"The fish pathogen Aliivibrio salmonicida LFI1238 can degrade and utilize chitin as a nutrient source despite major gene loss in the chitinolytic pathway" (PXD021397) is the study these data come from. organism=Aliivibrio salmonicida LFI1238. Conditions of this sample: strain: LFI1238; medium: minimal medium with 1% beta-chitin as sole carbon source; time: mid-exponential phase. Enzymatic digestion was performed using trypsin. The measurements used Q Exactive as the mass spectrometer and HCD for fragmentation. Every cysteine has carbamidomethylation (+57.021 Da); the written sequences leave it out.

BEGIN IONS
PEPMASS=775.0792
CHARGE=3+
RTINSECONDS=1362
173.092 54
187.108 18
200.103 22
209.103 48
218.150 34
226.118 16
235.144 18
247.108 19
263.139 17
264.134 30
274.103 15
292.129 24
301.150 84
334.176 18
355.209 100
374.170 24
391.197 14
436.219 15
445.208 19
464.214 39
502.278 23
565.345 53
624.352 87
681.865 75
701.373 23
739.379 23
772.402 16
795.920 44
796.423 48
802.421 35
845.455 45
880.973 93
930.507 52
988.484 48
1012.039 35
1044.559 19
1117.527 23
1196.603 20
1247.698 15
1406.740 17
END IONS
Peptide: TAQYVAVIDN(+0.98)GRQNVQPIHAK 0.99
Modifications: deamidation on N10; Bond coverage: 12 of 20
Peak assignments: b2+ = 173.092, internal-AQ = 200.103, internal-HA = 209.103, y2+ = 218.150, internal-QP = 226.118, internal-YV-CO = 235.144, internal-YV = 263.139, internal-QY-CO = 264.134, internal-QY = 292.129, b3+ = 301.150, internal-YVA = 334.176, y3+ = 355.209, internal-QYV = 391.197, a4+ = 436.219, b4+ = 464.214, y5+ = 565.345, y11++ = 624.352, y12++ = 681.865, y13++ = 739.379, y14++ = 795.920, y14++ iso1 = 796.423, y15++ = 845.455, y16++ = 880.973, y17++ = 930.507, y18++ = 1012.039, y11+ = 1247.698